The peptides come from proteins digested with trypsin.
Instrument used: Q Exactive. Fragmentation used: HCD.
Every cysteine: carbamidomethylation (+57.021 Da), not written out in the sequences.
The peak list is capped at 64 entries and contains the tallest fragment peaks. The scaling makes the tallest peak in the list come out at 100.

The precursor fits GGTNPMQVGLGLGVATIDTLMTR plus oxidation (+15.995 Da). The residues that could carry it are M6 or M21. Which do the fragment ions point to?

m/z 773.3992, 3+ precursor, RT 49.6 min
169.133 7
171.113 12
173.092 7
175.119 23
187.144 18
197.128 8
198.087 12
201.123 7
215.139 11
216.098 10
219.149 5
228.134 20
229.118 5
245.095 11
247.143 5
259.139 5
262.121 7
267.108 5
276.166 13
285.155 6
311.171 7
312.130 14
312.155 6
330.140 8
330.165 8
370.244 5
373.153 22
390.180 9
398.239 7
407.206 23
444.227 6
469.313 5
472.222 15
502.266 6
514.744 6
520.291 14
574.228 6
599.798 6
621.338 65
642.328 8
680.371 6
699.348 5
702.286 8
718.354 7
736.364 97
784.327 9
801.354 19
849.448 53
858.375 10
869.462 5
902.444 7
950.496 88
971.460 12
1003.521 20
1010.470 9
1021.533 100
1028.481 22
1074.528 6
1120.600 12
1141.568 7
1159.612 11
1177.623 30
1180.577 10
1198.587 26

The modified residue is M6: GGTNPM(ox)QVGLGLGVATIDTLMTR. Localization to M6 is in line with y6 at 736.364, y8 at 950.496 and y9 at 1021.533; localization to M21 is not.

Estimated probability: 0.99
Fragment matches:
| m/z | ion |
|---|---|
| 175.12 | y1 |
| 276.17 | y2 |
| 407.21 | y3 |
| 520.29 | y4 |
| 621.34 | y5 |
| 311.17 | y5²⁺ |
| 736.36 | y6 |
| 849.45 | y7 |
| 950.50 | y8 |
| 1021.53 | y9 |
| 1120.60 | y10 |
| 1177.62 | y11 |
| 216.10 | b3 |
| 330.14 | b4 |
| 574.23 | b6 |
| 702.29 | b7 |
| 801.35 | b8 |
| 858.38 | b9 |
| 971.46 | b10 |
| 1028.48 | b11 |
| 1141.57 | b12 |
| 1198.59 | b13 |
| 259.14 | y2-NH3 |
| 390.18 | y3-NH3 |
| 718.35 | y6-H2O |
| 1003.52 | y9-H2O |
| 502.27 | y9-H2O²⁺ |
| 1159.61 | y11-H2O |
| 198.09 | b3-H2O |
| 312.13 | b4-H2O |
| 784.33 | b8-NH3 |
| 1010.47 | b11-H2O |
| 1180.58 | b13-H2O |
| 171.11 | int(GL) |
| 173.09 | int(AT) |
| 187.14 | int(TI-CO) |
| 197.13 | int(TI-H2O) |
| 201.12 | int(ID-CO) |
| 215.14 | int(TI) |
| 228.13 | int(QV) |
| 229.12 | int(ID) |
| 245.10 | int(PM(ox)) |
| 285.16 | int(QVG) |
| 312.16 | int(TID-H2O) |
| 330.17 | int(TID) |
| 373.15 | int(PM(ox)Q) |
| 398.24 | int(QVGL) |
| 472.22 | int(PM(ox)QV) |
| 642.33 | int(PM(ox)QVGL) |